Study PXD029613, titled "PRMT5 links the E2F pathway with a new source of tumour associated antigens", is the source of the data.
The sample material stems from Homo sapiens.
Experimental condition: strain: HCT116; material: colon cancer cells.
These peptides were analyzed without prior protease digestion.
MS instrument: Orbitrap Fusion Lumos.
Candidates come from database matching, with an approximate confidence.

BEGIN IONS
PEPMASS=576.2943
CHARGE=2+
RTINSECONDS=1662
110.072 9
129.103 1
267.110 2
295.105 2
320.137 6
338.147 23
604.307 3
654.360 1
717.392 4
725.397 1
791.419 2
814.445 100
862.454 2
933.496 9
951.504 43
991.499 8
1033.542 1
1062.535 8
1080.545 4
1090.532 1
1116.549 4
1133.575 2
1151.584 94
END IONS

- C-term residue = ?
  Alanine [A].

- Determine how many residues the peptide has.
  Residue count: 11.

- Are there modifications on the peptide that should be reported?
  Nope.

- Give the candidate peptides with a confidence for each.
  #1 AEHPLSRAEAA (99%)

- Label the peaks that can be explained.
  immonium H 110.072, int. EH 267.110, b3-H2O+ 320.137, b3+ 338.147, y6+ 604.307, int. PLSRAE 654.360, y7+ 717.392, b7+ 791.419, y8+ 814.445, b8+ 862.454, y9-H2O+ 933.496, y9+ 951.504, b9+ 991.499, b10+ 1062.535, y10+ 1080.545, parent+ 1151.584

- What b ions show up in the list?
  b3, b7, b8, b9 and b10.

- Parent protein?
  Nucleolar pre-ribosomal-associated protein 1 (URB1, O60287), residues 2109 to 2119.

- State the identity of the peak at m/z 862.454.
  The ion b8+ gives the peak at m/z 862.454; it corresponds to the first 8 residues (AEHPLSRA), charge 1+.

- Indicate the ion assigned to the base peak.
  The annotation at m/z 814.445 is y8+, which stands for the last 8 residues (PLSRAEAA), charge 1+.